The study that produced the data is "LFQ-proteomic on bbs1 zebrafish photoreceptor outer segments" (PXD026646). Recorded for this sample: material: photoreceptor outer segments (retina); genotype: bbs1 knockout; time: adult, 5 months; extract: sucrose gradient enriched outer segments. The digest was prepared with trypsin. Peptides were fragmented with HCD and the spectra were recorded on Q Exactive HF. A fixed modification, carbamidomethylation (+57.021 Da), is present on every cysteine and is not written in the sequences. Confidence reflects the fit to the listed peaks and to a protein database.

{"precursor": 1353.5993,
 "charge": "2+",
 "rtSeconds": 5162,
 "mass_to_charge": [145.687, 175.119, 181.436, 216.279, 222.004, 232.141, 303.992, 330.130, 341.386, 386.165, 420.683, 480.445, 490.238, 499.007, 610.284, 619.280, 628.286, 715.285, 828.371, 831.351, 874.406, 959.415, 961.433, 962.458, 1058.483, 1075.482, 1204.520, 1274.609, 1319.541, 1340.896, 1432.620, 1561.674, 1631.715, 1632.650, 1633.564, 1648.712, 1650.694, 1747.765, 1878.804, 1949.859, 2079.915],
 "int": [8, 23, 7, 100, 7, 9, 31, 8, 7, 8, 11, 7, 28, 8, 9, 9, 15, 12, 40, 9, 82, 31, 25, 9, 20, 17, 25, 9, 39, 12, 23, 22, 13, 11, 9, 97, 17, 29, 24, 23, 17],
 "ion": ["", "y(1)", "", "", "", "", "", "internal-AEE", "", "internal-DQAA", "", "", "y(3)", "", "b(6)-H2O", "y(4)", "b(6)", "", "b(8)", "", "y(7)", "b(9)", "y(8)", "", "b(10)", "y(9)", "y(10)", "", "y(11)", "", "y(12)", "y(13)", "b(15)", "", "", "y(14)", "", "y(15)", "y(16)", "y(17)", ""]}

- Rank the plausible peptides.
  1. LDQAAEEAMVSELDENSPGTEWER [near certain, 99%]

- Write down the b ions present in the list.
  b6, b8, b9, b10 and b15.

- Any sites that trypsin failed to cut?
  No missed cleavages.

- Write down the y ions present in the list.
  y1, y3, y4, y7, y8, y9, y10, y11, y12, y13, y14, y15, y16 and y17.

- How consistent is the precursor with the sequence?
  The m/z should be 1353.5954 in theory, so the error is +2.9 ppm.